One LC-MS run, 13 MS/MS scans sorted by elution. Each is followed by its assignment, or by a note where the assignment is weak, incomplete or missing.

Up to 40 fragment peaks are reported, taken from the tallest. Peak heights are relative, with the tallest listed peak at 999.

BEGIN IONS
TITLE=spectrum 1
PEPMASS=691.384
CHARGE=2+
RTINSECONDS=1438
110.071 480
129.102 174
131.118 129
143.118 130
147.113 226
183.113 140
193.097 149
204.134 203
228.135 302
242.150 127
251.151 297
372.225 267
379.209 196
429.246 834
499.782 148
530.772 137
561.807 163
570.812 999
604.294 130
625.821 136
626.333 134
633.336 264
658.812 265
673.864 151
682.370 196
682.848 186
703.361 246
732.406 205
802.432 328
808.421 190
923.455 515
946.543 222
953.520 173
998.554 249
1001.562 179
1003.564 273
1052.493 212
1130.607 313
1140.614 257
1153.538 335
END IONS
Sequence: LHEALVTEEALR with an M+1 precursor
How sure: 0.25
Other contenders: none
Fragment matches: 1001.56: y9; 1130.61: y10; 251.15: b2; 625.82: y11-NH3++; 682.37: precursor-NH3++; 110.07: immonium H

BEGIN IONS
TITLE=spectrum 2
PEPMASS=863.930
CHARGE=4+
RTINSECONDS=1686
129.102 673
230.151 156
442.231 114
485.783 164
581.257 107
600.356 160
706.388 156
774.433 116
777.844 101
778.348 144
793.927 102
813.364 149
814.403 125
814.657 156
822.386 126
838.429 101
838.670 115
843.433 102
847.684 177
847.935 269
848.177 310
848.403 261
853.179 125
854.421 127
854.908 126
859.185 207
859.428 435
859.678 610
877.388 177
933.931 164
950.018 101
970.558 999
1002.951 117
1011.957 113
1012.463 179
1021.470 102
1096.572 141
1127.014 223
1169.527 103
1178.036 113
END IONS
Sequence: TPYHETGHHTVFM[Oxidation]AQLSSPDTKPVSALEVQK with an M+1 precursor
How sure: 0.90
Other contenders: none
Fragment matches: 774.43: y7; 970.56: y9; 485.78: y9++; 600.36: y11++; 706.39: y13++; 1096.57: y20++; 581.26: b10++; 777.84: b13++; 813.36: b14++; 877.39: b15++; 933.93: b16++; 1127.01: b20++; 129.10: y1-H2O; 1011.96: b18-H2O++; 1012.46: b18-NH3++; 847.68: precursor-CH4SO++++; 859.19: precursor-H2O++++; 859.43: precursor-NH3++++; 230.15: internal TK; 442.23: internal PDTK; 778.35: b13++ M+1; 847.94: precursor-CH4SO++++ M+1; 859.68: precursor-NH3++++ M+1

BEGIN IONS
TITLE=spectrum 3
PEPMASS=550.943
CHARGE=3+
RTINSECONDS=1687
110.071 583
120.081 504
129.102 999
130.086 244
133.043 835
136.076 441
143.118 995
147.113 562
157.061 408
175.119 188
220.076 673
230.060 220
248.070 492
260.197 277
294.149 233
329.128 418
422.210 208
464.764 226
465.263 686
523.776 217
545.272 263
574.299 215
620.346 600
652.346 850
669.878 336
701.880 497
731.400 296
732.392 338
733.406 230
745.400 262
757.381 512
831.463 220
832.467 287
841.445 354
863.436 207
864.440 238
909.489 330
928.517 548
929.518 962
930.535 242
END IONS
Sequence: C[Carbamidomethyl]SVGVTHFQLVQM[Oxidation]K with an M+1 precursor
How sure: 0.99
Other contenders: none
Fragment matches: 147.11: y1; 294.15: y2; 422.21: y3; 909.49: y7; 523.78: y8++; 574.30: y9++; 652.35: y11++; 701.88: y12++; 745.40: y13++; 248.07: b2; 129.10: y1-H2O; 130.09: y1-NH3; 620.35: y11-CH4SO++; 669.88: y12-CH4SO++; 230.06: b2-H2O; 329.13: b3-H2O; 133.04: a1; 220.08: a2; 110.07: immonium H; 120.08: immonium F

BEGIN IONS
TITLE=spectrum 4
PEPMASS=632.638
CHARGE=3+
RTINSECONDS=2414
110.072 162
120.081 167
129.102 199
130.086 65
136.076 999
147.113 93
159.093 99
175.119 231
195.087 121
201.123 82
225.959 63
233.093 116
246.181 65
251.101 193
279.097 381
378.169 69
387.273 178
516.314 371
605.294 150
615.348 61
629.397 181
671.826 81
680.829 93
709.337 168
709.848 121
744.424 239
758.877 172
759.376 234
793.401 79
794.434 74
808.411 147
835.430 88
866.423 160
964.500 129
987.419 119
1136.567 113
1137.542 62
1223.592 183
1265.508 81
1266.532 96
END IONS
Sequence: YDVVGHSGDGYDIELVR with an M+2 precursor
How sure: 0.99
Other contenders: none
Fragment matches: 175.12: y1; 387.27: y3; 516.31: y4; 629.40: y5; 744.42: y6; 964.50: y8; 1136.57: y10; 1223.59: y11; 680.83: y12++; 709.34: y13++; 758.88: y14++; 808.41: y15++; 279.10: b2; 378.17: b3; 987.42: b10; 1265.51: b12; 671.83: y12-H2O++; 251.10: a2; 195.09: internal GH; 110.07: immonium H; 136.08: immonium Y; 759.38: y14++ M+1

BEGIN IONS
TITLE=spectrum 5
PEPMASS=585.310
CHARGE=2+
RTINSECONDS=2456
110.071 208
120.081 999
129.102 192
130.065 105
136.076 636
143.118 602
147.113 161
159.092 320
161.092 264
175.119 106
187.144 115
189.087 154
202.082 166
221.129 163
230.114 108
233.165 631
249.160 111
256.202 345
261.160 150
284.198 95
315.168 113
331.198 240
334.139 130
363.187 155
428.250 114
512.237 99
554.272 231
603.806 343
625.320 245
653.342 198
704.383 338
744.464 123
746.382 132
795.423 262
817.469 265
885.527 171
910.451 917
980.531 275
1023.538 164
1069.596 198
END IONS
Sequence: TSYLTELVDK with an M+1 precursor
How sure: 0.85
Other contenders: none
Fragment matches: 147.11: y1; 704.38: y6; 817.47: y7; 980.53: y8; 189.09: b2; 129.10: y1-H2O; 334.14: b3-H2O; 161.09: a2; 136.08: immonium Y

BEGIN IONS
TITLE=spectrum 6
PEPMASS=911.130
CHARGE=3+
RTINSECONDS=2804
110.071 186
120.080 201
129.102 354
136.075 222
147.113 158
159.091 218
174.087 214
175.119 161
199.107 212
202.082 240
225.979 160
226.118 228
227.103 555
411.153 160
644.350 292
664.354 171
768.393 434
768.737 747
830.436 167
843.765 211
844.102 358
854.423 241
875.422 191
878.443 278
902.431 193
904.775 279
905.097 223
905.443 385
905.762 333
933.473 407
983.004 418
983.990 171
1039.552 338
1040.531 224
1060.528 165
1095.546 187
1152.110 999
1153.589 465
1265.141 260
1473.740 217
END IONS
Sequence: NSPEPQLVASPHPAAQEVYAPMLQR with an M+1 precursor
How sure: 0.90
Other contenders: none
Fragment matches: 175.12: y1; 644.35: y5; 878.44: y7; 1473.74: y13; 854.42: y15++; 933.47: y17++; 983.00: y18++; 1039.55: y19++; 1152.11: y21++; 1265.14: y23++; 843.77: y23+++; 202.08: b2; 411.15: b4-NH3; 174.09: a2; 904.78: precursor-H2O+++; 199.11: internal PE-CO; 226.12: internal PQ; 227.10: internal PE; 110.07: immonium H; 136.08: immonium Y; 844.10: y23+++ M+1

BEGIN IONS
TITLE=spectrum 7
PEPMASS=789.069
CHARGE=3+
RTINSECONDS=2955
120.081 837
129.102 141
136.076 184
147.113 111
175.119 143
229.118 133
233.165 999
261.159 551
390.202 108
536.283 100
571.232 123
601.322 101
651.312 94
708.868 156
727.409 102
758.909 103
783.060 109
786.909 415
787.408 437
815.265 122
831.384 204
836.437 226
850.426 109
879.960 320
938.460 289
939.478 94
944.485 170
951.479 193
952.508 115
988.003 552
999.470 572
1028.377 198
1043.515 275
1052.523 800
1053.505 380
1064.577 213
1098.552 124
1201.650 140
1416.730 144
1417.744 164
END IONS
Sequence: FLESESVGVSQHLTNTVFVDR with an M+1 precursor
How sure: 0.99
Other contenders: none
Fragment matches: 175.12: y1; 536.28: y4; 850.43: y7; 951.48: y8; 1064.58: y9; 1201.65: y10; 601.32: y10++; 1416.73: y12; 708.87: y12++; 786.91: y14++; 836.44: y15++; 879.96: y16++; 944.49: y17++; 988.00: y18++; 1052.52: y19++; 261.16: b2; 390.20: b3; 1043.52: y19-H2O++; 831.38: b8-H2O; 233.17: a2; 783.06: precursor-NH3+++; 120.08: immonium F; 787.41: y14++ M+1; 1417.74: y12 M+1

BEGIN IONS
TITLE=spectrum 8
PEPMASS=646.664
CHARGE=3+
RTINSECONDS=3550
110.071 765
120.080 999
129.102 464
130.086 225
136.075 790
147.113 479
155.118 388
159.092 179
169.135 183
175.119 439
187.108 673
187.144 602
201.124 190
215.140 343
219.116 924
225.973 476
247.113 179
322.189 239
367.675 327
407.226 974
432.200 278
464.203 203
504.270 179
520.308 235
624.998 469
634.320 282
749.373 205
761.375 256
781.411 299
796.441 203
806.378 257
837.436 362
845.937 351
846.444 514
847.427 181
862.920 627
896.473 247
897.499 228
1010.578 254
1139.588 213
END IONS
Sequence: M[Oxidation]VEDLGHEITYILPYK with an M+1 precursor
How sure: 0.90
Other contenders: none
Fragment matches: 147.11: y1; 407.23: y3; 520.31: y4; 796.44: y6; 897.50: y7; 1010.58: y8; 781.41: y13++; 845.94: y14++; 247.11: b2; 464.20: b8++; 129.10: y1-H2O; 130.09: y1-NH3; 837.44: y14-NH3++; 219.12: a2; 110.07: immonium H; 136.08: immonium Y; 846.44: y14++ M+1

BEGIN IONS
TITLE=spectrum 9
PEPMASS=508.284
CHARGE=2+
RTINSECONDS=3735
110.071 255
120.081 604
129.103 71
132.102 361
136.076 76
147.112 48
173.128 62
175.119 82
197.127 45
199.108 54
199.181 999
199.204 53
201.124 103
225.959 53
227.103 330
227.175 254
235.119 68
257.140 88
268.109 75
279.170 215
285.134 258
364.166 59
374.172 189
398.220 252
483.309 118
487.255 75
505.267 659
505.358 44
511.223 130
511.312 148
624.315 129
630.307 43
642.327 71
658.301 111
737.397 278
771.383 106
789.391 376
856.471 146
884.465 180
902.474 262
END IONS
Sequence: IIFHPEFL
How sure: 0.99
Other contenders: none
Fragment matches: 132.10: y1; 279.17: y2; 505.27: y4; 642.33: y5; 789.39: y6; 902.47: y7; 227.18: b2; 737.40: b6; 884.47: b7; 487.26: y4-H2O; 624.32: y5-H2O; 771.38: y6-H2O; 199.18: a2; 856.47: a7; 199.11: internal PE-CO; 227.10: internal PE; 235.12: internal HP; 257.14: internal FH-CO; 285.13: internal FH; 374.17: internal PEF; 398.22: internal IFH; 110.07: immonium H; 120.08: immonium F

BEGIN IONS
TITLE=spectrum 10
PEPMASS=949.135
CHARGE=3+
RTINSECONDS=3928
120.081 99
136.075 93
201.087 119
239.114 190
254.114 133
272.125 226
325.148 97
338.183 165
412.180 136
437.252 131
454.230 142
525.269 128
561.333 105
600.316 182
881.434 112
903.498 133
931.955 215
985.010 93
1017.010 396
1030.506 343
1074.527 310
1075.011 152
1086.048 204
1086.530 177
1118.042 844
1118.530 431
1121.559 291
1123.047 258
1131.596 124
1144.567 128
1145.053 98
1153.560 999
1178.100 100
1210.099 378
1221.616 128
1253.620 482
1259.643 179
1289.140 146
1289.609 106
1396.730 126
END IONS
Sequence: THVVYPPC[Carbamidomethyl]DVSAFLDIPLEEDGDKK with an M+1 precursor
How sure: 0.90
Other contenders: none
Fragment matches: 1030.51: y9; 1074.53: y19++; 1123.05: y20++; 239.11: b2; 338.18: b3; 437.25: b4; 600.32: b5; 120.08: immonium F; 136.08: immonium Y

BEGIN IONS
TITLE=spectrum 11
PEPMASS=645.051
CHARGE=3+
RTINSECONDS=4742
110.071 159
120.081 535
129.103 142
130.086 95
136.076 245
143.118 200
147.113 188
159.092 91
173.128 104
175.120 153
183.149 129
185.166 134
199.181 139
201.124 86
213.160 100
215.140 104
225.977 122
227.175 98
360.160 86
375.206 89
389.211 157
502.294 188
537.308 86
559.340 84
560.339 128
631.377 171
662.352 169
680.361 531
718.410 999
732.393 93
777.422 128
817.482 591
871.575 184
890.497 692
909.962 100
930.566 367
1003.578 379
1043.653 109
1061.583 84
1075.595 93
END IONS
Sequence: [Carbamidomethyl]-LPPVSEPLLLVSATQLAK
How sure: 0.75
Other contenders: none
Fragment matches: 147.11: y1; 560.34: y5; 631.38: y6; 718.41: y7; 817.48: y8; 930.57: y9; 1043.65: y10; 680.36: b6; 777.42: b7; 890.50: b8; 1003.58: b9; 129.10: y1-H2O; 130.09: y1-NH3; 201.12: y2-NH3; 662.35: b6-H2O; 143.12: a1; 185.17: internal LV-CO; 199.18: internal LL-CO; 213.16: internal LV; 227.18: internal LL

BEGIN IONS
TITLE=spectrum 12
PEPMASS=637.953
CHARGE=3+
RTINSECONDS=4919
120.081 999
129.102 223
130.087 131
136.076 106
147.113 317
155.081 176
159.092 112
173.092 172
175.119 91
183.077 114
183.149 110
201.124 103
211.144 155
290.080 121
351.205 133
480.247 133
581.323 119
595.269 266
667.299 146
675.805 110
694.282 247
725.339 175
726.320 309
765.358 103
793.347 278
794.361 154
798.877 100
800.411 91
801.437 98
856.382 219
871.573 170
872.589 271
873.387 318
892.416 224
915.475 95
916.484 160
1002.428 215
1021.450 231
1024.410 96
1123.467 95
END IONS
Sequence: EADFVQVVEFMDEGFK with a sodium ion in place of a proton (+21.982 Da); the site is not settled
How sure: 0.90
Other contenders: none
Fragment matches: 147.11: y1; 351.21: y3; 480.25: y4; 595.27: y5; 726.32: y6; 873.39: y7; 1024.41: y8; 1123.47: y9; 675.81: y11++; 725.34: y12++; 798.88: y13++; 856.38: y14++; 129.10: y1-H2O; 130.09: y1-NH3; 667.30: y11-NH3++; 183.08: b2-H2O; 1021.45: b9-H2O; 173.09: a2; 120.08: immonium F

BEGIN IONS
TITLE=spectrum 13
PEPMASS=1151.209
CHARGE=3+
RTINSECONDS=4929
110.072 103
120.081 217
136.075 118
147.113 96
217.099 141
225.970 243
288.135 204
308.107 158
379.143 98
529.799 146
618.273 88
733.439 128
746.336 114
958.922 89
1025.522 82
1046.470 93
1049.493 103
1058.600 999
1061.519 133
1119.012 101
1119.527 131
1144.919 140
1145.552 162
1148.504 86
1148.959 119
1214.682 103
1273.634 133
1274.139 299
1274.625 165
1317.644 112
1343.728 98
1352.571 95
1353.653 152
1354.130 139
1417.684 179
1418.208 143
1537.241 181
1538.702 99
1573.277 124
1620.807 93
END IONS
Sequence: FC[Carbamidomethyl]APAAQC[Carbamidomethyl]PIVDPQWESEEGVPIDAIIFGGR plus a sodium ion in place of a proton (+21.982 Da), site not determined
How sure: 0.40
Other contenders: none
Fragment matches: 733.44: y7; 1058.60: y10; 529.80: y10++; 1214.68: y12; 1343.73: y13; 1119.01: y20++; 1273.63: y23++; 1353.65: y24++; 1417.68: y25++; 1537.24: y28++; 308.11: b2; 379.14: b3; 618.27: b6; 746.34: b7; 1352.57: b12; 1145.55: precursor-NH3+++; 120.08: immonium F; 1274.14: y23++ M+1

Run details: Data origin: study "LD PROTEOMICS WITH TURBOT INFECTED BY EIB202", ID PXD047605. The sample was prepared from Scophthalmus maximus. Recorded for this sample: material: liver lipid droplets; time: 48 hours post-injection; treatment: PBS injection (control). The peptides come from proteins digested with trypsin. How were the spectra acquired? On Q Exactive HF, using HCD.